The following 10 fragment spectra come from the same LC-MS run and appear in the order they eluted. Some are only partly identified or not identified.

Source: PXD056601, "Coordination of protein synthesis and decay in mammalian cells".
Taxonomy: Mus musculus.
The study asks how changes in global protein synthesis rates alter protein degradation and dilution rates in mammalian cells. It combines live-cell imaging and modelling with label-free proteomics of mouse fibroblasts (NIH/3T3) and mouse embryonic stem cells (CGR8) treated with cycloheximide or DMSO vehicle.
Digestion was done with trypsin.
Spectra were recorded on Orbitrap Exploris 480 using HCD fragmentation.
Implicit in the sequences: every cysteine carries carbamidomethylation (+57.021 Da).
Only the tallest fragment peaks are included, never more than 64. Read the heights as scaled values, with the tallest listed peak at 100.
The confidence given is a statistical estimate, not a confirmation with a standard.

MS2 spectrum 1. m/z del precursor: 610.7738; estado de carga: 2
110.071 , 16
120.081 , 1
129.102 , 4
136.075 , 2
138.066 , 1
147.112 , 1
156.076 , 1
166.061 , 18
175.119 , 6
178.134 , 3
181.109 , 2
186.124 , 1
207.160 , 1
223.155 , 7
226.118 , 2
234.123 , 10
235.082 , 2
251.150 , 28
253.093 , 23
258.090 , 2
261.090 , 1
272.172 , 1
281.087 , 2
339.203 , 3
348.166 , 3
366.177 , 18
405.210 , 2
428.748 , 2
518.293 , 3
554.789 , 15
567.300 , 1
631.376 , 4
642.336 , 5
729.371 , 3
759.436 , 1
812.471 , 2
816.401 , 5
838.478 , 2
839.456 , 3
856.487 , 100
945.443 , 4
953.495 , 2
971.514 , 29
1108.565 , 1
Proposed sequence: GSMESSPCLPR (fairly confident, 90%)
Annotation:
| m/z | ion |
|---|---|
| 175.119 | y1+ |
| 272.172 | y2+ |
| 642.336 | y5+ |
| 729.371 | y6+ |
| 816.401 | y7+ |
| 945.443 | y8+ |
| 258.090 | b3-H2O+ |
Looks chimeric with: IHDPQLLTER (2+), giving b2+ 251.150, b3+ 366.177, y3+ 405.210, y4+ 518.293, y5+ 631.376, y6+ 759.436, y7+ 856.487, y8+ 971.514

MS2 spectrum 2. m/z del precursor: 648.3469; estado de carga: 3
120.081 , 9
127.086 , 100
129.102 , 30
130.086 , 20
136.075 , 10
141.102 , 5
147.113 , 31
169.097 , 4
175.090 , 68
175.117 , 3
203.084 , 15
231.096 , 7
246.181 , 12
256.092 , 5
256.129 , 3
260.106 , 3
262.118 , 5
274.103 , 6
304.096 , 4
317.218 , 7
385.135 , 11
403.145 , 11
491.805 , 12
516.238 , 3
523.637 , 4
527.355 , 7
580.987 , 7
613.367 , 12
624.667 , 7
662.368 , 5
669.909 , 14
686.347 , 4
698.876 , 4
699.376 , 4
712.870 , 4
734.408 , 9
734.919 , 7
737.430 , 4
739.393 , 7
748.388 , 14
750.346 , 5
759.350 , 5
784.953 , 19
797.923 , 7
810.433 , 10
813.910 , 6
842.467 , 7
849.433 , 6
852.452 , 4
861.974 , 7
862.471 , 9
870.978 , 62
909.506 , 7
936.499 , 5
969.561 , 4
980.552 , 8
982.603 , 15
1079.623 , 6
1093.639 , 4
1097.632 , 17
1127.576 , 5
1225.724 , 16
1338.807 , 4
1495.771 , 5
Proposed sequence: AMGDTEIKDGERLPLAVK (confident, 99%)
Annotation:
| m/z | ion |
|---|---|
| 147.113 | y1+ |
| 246.181 | y2+ |
| 317.218 | y3+ |
| 527.355 | y5+ |
| 982.603 | y9+ |
| 491.805 | y9++ |
| 1097.632 | y10+ |
| 1225.724 | y11+ |
| 613.367 | y11++ |
| 1338.807 | y12+ |
| 669.909 | y12++ |
| 784.953 | y14++ |
| 842.467 | y15++ |
| 870.978 | y16++ |
| 580.987 | y16+++ |
| 936.499 | y17++ |
| 624.667 | y17+++ |
| 203.084 | b2+ |
| 260.106 | b3+ |
| 813.910 | b15++ |
| 849.433 | b16++ |
| 129.102 | y1-H2O+ |
| 130.086 | y1-NH3+ |
| 1079.623 | y10-H2O+ |
| 861.974 | y16-H2O++ |
| 862.471 | y16-NH3++ |
| 175.090 | a2+ |
| 231.096 | internal-TE |
| 256.092 | internal-GDT-H2O |
| 274.103 | internal-GDT |
| 304.096 | internal-MGD |
| 403.145 | internal-GDTE |

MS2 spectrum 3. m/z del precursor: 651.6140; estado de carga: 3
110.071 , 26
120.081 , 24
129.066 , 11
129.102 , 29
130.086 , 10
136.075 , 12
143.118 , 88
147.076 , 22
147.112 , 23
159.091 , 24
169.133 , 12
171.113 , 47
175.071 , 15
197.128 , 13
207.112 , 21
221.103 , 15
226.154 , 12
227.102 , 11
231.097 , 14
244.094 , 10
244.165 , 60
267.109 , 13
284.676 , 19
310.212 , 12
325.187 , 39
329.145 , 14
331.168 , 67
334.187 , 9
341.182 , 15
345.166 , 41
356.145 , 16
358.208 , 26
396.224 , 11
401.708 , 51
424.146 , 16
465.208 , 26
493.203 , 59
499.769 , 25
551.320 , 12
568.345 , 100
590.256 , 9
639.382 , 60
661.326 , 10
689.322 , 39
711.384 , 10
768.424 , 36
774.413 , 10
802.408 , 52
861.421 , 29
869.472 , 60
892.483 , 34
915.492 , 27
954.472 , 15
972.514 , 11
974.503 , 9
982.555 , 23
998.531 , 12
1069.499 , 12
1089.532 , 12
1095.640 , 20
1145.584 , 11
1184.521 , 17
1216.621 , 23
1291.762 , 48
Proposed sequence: SSSFSSWDDGADSYWKK (fairly confident, 90%)
Annotation:
| m/z | ion |
|---|---|
| 147.112 | y1+ |
| 711.384 | y5+ |
| 954.472 | y8+ |
| 1069.499 | y9+ |
| 1184.521 | y10+ |
| 175.071 | b2+ |
| 129.102 | y1-H2O+ |
| 130.086 | y1-NH3+ |
| 244.094 | b3-H2O+ |
| 147.076 | a2+ |
| 120.081 | F immonium |
| 136.075 | Y immonium |
| 159.091 | W immonium |
Looks chimeric with: VAPEEHPVLLTEAPLNPK (3+), giving b2+ 171.113, y2+ 244.165, y3+ 358.208, y5+ 568.345, y6+ 639.382, y7+ 768.424, y8+ 869.472, b9+ 972.514, y9+ 982.555, y10+ 1095.640, y12+ 1291.762

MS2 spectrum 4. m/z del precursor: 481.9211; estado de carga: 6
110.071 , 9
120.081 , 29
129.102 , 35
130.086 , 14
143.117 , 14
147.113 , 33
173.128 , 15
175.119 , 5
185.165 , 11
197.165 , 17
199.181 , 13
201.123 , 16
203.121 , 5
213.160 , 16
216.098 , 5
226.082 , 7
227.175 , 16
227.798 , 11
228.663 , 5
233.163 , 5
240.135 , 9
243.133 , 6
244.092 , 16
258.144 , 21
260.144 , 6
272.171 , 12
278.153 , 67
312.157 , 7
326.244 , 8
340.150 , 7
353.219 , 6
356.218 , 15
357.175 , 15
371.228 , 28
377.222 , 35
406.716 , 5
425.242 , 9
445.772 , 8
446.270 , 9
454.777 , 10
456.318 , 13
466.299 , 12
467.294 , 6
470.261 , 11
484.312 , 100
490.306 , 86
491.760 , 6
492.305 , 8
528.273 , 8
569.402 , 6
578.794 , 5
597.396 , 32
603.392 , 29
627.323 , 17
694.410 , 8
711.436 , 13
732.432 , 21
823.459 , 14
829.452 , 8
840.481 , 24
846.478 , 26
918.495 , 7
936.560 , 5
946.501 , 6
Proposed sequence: GLDIPHVDVVVNFDIPTHSKDYIHR (fairly confident, 90%)
Annotation:
| m/z | ion |
|---|---|
| 175.119 | y1+ |
| 528.273 | y8++ |
| 578.794 | y9++ |
| 627.323 | y10++ |
| 946.501 | b9+ |
| 143.117 | a2+ |
| 258.144 | a3+ |
| 110.071 | H immonium |
| 120.081 | F immonium |
Looks chimeric with: KELIINEILVMK (3+), giving y1+ 147.113, y2+ 278.153, b3+ 371.228, y3+ 377.222, b4+ 484.312, y4+ 490.306, b5+ 597.396, y5+ 603.392, b6+ 711.436, y6+ 732.432, b7+ 840.481, y7+ 846.478

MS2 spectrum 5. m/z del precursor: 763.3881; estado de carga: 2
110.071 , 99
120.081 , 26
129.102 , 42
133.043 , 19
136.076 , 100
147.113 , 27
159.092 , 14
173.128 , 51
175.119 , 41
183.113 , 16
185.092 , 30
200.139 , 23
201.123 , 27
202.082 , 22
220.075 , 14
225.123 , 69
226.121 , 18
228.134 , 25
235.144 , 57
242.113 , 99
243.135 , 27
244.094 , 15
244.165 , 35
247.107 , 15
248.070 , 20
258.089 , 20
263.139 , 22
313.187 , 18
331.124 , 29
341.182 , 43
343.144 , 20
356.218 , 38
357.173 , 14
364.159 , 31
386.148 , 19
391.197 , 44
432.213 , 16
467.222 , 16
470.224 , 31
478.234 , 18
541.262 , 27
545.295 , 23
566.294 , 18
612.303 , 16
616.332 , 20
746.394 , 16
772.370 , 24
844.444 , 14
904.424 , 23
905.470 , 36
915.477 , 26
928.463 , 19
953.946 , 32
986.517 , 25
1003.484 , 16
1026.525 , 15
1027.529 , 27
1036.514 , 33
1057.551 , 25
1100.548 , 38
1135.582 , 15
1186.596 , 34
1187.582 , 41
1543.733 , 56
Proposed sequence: YVQVMGSGLLAEMK (fairly confident, 90%)
Annotation:
| m/z | ion |
|---|---|
| 147.113 | y1+ |
| 478.234 | y4+ |
| 905.470 | y9+ |
| 1036.514 | y10+ |
| 1135.582 | y11+ |
| 263.139 | b2+ |
| 391.197 | b3+ |
| 129.102 | y1-H2O+ |
| 235.144 | a2+ |
| 136.076 | Y immonium |

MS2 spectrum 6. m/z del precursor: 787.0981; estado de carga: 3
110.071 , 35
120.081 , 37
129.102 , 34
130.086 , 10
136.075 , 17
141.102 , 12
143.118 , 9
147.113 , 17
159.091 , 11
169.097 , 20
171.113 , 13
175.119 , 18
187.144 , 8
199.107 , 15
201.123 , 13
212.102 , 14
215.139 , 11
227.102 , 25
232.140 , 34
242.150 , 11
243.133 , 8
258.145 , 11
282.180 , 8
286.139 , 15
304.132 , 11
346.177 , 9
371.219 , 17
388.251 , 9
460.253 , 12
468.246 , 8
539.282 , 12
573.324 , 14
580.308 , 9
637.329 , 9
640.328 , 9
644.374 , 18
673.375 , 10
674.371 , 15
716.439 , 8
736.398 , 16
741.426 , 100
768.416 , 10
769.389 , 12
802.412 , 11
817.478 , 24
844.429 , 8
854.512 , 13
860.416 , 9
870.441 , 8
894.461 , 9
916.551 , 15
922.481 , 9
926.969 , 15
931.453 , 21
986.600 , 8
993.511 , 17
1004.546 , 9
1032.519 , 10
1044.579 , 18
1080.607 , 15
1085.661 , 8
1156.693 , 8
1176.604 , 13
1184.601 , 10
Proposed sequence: KCLSALEELGTLQVTSQILQK (fairly confident, 90%)
Annotation:
| m/z | ion |
|---|---|
| 147.113 | y1+ |
| 388.251 | y3+ |
| 716.439 | y6+ |
| 817.478 | y7+ |
| 916.551 | y8+ |
| 673.375 | b6+ |
| 802.412 | b7+ |
| 931.453 | b8+ |
| 129.102 | y1-H2O+ |
| 130.086 | y1-NH3+ |
| 258.145 | y2-NH3+ |
| 1184.601 | b11-H2O+ |

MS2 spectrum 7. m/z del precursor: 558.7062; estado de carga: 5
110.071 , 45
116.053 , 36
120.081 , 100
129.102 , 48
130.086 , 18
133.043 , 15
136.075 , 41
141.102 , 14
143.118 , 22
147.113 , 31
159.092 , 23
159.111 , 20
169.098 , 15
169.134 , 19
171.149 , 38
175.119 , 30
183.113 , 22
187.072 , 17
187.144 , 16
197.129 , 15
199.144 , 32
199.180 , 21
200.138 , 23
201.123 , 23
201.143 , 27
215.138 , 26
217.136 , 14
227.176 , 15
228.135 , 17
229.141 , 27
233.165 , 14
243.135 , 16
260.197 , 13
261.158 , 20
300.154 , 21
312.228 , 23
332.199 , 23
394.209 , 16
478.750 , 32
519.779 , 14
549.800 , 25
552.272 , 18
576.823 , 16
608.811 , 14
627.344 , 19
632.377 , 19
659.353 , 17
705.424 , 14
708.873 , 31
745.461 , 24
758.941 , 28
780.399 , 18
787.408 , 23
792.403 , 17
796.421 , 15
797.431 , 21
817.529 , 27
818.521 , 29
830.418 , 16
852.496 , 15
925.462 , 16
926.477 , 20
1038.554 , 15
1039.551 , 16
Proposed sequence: VVLMQCNIESVEEGVKHHLTLLLK (fairly confident, 90%)
Annotation:
| m/z | ion |
|---|---|
| 147.113 | y1+ |
| 260.197 | y2+ |
| 187.144 | y3++ |
| 758.941 | y13++ |
| 199.144 | b2+ |
| 312.228 | b3+ |
| 129.102 | y1-H2O+ |
| 130.086 | y1-NH3+ |
| 171.149 | a2+ |
| 110.071 | H immonium |
| 133.043 | C(cam) immonium |

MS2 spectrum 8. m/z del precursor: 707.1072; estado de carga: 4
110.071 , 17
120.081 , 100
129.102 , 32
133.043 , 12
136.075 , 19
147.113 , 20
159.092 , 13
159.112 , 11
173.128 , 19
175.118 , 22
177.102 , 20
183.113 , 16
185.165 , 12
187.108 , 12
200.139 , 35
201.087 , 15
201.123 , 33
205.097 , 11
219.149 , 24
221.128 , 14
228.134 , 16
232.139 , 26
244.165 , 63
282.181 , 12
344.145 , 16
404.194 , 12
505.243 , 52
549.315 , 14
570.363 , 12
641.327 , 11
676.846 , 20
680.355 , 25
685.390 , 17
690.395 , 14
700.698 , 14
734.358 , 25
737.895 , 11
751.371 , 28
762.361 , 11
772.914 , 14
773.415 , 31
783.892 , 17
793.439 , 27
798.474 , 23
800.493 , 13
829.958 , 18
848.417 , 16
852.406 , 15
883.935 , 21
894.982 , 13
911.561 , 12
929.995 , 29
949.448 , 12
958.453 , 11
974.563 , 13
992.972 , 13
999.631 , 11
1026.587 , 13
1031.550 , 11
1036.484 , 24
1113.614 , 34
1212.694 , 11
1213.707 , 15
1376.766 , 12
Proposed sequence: LVGATHIVTGHNADDMAETVLMNFLR (tentative, 60%)
Annotation:
| m/z | ion |
|---|---|
| 175.118 | y1+ |
| 549.315 | y4+ |
| 680.355 | y5+ |
| 793.439 | y6+ |
| 751.371 | b15++ |
| 852.406 | b17++ |
| 958.453 | b19-H2O++ |
| 185.165 | a2+ |
| 228.134 | internal-VGA |
| 110.071 | H immonium |
| 120.081 | F immonium |

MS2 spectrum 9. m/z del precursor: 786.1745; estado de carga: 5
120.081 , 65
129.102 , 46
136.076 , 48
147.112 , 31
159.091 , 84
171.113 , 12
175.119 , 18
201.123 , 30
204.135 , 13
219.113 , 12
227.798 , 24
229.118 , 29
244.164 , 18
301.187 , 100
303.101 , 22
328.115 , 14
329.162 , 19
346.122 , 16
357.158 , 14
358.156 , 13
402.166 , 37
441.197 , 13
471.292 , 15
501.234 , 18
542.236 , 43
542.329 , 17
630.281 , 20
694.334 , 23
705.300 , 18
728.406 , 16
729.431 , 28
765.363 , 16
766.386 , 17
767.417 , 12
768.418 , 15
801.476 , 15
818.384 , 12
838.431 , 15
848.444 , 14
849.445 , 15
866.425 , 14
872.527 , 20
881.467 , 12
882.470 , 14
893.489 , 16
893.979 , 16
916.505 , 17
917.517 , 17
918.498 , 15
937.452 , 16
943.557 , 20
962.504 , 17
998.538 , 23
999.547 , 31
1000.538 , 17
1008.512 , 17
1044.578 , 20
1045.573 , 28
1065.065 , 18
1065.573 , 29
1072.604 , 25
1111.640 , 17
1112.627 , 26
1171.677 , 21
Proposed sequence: [+42.0106]-AGWNAYIDSLMADGTCQDAAIVGYKDSPSVWAAVPGK (fairly confident, 90%)
Annotation:
| m/z | ion |
|---|---|
| 147.112 | y1+ |
| 204.135 | y2+ |
| 301.187 | y3+ |
| 471.292 | y5+ |
| 542.329 | y6+ |
| 728.406 | y7+ |
| 357.158 | b3+ |
| 542.236 | b5+ |
| 705.300 | b6+ |
| 818.384 | b7+ |
| 129.102 | y1-H2O+ |
| 329.162 | a3+ |
| 136.076 | Y immonium |
| 159.091 | W immonium |

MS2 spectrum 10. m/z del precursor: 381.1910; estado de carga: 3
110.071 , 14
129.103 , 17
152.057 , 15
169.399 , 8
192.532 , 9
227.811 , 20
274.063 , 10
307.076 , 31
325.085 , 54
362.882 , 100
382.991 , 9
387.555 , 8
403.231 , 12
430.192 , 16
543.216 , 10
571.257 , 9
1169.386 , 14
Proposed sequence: KSHQEELDR (tentative, 60%)
Annotation:
| m/z | ion |
|---|---|
| 403.231 | y3+ |
| 110.071 | H immonium |